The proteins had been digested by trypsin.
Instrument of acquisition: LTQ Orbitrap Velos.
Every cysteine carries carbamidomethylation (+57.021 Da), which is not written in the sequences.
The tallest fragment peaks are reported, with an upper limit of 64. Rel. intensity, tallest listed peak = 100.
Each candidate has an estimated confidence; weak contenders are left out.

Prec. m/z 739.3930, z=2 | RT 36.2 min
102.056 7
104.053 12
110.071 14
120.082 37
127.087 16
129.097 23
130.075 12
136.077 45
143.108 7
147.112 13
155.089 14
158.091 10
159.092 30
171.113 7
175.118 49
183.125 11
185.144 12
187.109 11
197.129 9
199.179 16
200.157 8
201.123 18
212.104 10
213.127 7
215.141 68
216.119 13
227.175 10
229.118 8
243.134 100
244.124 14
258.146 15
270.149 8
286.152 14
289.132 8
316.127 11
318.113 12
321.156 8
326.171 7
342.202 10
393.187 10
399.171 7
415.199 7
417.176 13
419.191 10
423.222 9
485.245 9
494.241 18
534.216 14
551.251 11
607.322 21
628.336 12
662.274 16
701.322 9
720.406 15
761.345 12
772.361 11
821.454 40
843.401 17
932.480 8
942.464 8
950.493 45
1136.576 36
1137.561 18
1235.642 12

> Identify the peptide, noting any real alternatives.
#1 LEVWETLLTSMR, 99%

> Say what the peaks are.
243.13  b2
215.14  a2
175.12  y1
950.49  y8
821.45  y7
1136.58  y9
159.09  immonium W
607.32  y5
201.12  internal-EV-CO
494.24  y4
199.18  internal-LL-CO
720.41  y6
417.18  internal-WET
104.05  immonium M
1235.64  y10
316.13  internal-WE
342.20  b3
227.18  internal-LL
393.19  y3
158.09  y1-NH3
932.48  y8-H2O
289.13  y2-NH3
229.12  internal-EV
415.20  internal-EVW
102.06  immonium E

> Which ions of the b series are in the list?
b2 and b3.